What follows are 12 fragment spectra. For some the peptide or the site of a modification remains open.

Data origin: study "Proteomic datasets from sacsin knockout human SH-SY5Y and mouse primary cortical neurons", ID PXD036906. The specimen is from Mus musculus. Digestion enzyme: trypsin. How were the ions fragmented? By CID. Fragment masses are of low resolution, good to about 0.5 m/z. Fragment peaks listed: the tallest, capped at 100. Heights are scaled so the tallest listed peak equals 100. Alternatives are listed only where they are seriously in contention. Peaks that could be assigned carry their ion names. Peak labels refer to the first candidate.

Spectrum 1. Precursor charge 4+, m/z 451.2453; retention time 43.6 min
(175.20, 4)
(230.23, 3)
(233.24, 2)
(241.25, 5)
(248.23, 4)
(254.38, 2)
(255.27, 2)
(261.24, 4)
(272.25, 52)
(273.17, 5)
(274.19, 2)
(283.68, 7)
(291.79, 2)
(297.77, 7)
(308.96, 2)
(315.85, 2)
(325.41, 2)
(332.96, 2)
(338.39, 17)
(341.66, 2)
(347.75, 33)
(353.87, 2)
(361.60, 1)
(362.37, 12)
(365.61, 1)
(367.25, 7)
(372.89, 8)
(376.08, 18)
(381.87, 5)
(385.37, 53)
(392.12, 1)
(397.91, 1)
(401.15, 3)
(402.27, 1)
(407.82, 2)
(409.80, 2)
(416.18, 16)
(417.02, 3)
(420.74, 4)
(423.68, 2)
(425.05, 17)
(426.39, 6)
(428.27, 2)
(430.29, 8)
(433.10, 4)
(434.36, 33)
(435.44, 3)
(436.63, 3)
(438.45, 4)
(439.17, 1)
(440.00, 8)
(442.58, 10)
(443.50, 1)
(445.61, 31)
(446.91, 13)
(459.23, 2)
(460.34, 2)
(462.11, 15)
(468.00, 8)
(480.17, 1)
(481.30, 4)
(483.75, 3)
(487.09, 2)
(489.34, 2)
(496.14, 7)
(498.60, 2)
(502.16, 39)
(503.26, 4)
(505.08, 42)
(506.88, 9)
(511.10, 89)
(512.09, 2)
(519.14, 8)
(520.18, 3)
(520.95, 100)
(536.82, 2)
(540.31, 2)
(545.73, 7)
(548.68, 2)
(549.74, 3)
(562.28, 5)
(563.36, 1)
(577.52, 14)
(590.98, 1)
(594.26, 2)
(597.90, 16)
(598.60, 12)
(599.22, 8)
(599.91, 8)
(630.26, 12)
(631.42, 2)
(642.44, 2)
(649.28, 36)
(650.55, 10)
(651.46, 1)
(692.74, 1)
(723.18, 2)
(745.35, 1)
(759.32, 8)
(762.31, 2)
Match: no reliable match

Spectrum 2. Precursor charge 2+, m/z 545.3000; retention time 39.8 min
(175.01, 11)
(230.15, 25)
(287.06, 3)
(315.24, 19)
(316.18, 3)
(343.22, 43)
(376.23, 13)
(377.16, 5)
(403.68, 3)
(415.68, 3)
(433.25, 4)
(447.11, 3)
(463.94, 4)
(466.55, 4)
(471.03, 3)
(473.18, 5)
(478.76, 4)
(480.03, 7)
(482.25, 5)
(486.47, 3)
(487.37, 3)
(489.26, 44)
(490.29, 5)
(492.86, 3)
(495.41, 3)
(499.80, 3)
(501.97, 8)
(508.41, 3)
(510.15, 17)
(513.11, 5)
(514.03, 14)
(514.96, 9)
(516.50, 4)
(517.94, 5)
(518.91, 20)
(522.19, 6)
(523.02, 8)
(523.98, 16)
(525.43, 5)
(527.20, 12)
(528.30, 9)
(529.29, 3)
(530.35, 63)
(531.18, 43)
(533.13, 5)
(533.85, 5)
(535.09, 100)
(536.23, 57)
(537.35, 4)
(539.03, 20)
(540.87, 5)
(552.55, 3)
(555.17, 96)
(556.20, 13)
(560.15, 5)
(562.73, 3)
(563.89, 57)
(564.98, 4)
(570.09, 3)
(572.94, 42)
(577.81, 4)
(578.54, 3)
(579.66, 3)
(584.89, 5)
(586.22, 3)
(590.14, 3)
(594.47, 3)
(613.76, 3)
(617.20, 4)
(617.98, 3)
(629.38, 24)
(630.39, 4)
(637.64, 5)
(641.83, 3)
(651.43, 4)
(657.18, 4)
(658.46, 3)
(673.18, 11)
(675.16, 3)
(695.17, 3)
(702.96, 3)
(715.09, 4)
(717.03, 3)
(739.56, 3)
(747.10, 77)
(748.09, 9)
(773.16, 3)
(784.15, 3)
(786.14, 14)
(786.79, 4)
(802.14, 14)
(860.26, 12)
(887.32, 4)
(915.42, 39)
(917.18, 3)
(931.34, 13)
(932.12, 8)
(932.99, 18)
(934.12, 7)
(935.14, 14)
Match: unidentified

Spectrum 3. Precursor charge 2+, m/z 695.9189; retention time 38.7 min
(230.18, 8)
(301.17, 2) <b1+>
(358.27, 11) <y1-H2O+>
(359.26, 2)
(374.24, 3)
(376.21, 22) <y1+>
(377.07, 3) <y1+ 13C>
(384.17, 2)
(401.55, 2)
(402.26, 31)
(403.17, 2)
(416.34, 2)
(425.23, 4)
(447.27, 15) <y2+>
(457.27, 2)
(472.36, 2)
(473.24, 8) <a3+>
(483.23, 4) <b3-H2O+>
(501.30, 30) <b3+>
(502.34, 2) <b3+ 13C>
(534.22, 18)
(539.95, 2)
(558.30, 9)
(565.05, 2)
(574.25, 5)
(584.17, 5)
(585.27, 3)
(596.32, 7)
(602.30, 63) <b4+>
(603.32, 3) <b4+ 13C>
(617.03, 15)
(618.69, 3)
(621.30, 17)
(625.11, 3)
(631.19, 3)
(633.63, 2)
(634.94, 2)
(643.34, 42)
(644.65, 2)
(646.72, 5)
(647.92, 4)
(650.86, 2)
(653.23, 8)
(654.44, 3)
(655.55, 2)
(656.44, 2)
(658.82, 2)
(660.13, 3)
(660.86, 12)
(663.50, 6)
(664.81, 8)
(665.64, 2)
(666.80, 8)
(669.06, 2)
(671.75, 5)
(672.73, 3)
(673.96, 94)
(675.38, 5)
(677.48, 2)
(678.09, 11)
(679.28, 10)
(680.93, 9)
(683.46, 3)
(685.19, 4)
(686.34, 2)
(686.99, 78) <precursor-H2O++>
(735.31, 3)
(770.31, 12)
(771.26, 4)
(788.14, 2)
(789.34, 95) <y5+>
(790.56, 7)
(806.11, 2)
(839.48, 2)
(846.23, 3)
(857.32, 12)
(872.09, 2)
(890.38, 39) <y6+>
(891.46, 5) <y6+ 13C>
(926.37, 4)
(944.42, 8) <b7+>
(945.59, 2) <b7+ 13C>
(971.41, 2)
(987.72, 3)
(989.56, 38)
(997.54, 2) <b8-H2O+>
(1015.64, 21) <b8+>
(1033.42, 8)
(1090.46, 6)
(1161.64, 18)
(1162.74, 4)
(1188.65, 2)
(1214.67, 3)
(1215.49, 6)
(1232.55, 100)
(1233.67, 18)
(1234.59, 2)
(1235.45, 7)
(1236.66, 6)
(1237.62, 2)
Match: [TMT6plex]-AAETQTLAK[TMT6plex], 0.25

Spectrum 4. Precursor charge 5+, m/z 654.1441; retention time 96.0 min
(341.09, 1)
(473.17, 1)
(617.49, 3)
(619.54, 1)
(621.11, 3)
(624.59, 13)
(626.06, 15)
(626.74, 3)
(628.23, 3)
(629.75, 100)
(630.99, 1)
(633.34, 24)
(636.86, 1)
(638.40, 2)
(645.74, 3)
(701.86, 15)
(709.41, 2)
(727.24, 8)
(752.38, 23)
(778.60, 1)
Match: no confident match

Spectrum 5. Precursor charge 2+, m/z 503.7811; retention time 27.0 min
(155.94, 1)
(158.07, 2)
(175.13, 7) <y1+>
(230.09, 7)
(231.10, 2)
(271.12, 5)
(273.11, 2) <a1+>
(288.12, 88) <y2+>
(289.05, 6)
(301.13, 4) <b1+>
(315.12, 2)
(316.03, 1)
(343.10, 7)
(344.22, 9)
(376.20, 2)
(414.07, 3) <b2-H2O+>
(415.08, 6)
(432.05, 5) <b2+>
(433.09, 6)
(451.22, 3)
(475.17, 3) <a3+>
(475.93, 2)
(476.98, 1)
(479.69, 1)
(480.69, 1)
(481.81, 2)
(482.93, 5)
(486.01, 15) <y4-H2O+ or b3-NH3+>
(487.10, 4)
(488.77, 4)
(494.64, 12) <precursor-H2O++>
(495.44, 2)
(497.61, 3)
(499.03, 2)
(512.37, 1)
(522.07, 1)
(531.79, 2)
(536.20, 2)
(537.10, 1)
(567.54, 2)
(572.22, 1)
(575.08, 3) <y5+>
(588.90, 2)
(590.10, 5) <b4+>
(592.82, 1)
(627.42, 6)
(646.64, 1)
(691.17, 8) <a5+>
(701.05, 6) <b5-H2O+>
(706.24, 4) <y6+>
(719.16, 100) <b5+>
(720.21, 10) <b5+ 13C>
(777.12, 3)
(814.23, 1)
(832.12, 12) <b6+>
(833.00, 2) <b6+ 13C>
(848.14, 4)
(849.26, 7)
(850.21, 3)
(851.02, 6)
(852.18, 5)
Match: [TMT6plex]-AMASELR, 0.40

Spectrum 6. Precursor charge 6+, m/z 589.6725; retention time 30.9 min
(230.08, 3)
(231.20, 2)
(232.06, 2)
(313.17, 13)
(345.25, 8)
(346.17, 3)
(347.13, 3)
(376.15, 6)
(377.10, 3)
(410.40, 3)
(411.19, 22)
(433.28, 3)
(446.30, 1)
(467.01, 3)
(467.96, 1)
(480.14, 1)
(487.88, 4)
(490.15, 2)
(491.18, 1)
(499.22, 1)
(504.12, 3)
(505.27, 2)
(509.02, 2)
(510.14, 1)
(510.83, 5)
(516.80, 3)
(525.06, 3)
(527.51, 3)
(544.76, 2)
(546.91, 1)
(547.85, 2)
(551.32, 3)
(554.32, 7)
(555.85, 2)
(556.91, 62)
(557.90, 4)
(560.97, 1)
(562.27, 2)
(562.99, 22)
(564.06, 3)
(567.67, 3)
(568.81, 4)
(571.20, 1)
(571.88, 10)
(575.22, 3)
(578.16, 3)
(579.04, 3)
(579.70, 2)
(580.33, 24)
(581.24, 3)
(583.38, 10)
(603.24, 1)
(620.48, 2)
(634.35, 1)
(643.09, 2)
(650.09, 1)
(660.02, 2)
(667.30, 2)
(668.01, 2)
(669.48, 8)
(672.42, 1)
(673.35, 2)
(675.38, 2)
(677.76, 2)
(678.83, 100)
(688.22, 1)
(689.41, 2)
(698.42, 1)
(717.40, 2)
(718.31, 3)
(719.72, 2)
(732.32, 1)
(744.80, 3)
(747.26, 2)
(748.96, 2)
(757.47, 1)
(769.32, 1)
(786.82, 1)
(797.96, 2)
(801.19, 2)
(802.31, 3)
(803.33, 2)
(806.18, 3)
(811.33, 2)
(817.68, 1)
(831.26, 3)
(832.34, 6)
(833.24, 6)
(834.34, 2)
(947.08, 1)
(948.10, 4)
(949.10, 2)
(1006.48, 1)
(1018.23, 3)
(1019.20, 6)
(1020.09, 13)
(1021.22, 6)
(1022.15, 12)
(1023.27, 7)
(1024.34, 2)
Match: no reliable match

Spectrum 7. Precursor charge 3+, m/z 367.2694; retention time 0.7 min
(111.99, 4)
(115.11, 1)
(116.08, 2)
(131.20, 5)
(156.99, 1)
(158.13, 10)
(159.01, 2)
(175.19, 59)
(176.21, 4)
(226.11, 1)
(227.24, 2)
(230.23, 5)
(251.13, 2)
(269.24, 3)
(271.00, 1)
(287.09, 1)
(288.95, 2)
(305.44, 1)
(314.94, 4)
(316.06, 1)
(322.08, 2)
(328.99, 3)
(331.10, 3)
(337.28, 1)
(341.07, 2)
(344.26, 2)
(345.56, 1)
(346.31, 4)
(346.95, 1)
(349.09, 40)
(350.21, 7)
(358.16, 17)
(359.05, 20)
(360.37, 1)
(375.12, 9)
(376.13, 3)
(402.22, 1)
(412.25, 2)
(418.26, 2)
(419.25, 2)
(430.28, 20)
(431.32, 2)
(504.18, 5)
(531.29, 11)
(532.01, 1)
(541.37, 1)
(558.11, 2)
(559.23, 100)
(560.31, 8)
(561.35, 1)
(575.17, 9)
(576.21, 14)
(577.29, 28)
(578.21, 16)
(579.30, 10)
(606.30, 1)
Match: no reliable match

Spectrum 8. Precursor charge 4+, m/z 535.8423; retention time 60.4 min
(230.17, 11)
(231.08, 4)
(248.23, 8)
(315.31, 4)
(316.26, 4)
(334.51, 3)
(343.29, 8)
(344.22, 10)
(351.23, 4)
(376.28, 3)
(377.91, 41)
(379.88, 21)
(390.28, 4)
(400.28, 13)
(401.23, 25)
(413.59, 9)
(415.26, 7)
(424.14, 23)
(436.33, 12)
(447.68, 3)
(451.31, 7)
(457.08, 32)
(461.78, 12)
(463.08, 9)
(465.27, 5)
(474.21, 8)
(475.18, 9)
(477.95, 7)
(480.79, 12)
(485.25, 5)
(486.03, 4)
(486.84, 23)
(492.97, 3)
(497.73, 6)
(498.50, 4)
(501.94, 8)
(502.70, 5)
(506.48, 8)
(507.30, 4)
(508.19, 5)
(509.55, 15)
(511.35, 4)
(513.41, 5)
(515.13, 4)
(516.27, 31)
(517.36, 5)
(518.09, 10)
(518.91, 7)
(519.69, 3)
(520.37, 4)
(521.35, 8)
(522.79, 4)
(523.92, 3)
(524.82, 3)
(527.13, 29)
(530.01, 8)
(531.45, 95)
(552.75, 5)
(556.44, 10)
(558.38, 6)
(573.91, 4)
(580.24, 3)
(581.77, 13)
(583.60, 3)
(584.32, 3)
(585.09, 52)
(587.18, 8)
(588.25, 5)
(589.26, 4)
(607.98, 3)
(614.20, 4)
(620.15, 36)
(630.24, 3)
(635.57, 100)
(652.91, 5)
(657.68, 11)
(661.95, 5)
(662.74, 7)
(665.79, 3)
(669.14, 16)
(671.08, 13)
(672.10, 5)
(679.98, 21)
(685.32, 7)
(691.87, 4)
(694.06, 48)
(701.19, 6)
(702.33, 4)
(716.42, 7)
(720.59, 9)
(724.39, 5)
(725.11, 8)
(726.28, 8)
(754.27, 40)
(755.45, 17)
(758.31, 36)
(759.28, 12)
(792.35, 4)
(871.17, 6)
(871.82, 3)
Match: unassigned

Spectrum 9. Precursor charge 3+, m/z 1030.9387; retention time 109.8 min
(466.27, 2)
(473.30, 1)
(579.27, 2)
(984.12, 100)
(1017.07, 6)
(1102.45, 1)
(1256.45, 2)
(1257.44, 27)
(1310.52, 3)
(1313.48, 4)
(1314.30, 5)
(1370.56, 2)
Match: no reliable match

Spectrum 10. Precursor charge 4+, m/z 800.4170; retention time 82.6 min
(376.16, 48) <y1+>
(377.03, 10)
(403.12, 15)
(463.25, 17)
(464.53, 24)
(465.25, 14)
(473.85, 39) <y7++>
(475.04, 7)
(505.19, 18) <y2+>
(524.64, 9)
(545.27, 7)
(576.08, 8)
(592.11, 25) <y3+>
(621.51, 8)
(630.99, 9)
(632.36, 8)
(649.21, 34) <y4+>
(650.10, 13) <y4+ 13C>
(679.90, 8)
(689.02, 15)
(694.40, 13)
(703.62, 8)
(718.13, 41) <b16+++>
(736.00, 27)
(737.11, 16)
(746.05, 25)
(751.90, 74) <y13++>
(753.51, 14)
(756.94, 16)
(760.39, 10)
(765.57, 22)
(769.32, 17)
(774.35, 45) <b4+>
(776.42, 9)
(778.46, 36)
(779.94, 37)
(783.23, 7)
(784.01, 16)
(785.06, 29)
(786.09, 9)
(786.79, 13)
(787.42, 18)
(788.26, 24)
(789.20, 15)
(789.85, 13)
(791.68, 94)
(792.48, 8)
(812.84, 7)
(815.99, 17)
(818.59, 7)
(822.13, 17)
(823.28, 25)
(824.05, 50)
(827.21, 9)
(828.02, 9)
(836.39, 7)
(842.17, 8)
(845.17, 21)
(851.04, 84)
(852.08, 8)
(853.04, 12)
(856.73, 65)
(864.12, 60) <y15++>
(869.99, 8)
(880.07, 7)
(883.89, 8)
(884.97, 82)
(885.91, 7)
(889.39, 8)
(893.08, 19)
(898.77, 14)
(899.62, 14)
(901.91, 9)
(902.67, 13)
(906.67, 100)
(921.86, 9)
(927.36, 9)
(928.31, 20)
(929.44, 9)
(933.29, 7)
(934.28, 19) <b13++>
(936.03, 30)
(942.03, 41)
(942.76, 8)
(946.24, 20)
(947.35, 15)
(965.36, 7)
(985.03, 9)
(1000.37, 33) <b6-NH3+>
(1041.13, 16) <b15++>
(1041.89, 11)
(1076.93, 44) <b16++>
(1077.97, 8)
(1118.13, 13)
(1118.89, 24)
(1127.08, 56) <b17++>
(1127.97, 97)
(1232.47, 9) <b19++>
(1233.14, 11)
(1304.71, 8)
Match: [TMT6plex]-FHLFENEYYSHGITLATPLSGSEK[TMT6plex], 0.95
Mods: a TMT 6/10/11-plex tag on the N-terminus and a TMT 6/10/11-plex tag on K24 | Matched intensity: 26%

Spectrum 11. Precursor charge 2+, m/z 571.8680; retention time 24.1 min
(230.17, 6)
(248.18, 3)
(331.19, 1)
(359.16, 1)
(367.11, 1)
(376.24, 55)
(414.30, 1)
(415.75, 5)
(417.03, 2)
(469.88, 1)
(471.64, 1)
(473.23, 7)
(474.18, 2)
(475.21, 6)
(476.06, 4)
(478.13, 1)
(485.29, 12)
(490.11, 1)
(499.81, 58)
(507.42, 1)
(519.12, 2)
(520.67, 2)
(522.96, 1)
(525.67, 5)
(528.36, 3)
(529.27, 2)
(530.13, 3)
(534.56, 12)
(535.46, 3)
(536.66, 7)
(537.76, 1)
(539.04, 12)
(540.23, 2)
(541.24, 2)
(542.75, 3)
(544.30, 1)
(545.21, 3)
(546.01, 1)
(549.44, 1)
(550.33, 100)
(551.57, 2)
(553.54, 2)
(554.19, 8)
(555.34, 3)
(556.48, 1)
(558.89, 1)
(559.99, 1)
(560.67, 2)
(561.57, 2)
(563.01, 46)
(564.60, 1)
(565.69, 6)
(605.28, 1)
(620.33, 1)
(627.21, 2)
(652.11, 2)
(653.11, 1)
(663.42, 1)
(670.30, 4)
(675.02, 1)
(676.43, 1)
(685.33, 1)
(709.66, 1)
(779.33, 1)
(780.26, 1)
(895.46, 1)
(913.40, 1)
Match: no peptide assigned

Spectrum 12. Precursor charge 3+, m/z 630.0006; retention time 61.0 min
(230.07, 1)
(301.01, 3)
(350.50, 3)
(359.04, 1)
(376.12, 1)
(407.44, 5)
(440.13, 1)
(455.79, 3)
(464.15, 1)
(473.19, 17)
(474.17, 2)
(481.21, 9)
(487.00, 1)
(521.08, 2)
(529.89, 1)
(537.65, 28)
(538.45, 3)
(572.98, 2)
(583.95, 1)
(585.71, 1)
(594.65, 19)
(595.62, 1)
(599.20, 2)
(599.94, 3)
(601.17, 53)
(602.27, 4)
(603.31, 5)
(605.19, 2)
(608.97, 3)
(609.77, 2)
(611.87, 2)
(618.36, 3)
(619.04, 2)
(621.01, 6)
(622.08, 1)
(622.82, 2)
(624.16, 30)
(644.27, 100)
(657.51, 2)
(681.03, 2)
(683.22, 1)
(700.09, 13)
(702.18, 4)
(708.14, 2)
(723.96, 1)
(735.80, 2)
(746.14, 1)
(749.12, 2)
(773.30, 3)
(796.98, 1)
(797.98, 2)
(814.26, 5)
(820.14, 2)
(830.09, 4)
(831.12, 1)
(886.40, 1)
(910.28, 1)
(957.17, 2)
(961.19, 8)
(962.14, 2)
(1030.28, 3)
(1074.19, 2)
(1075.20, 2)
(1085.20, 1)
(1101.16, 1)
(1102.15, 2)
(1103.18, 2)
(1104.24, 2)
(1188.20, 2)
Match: none found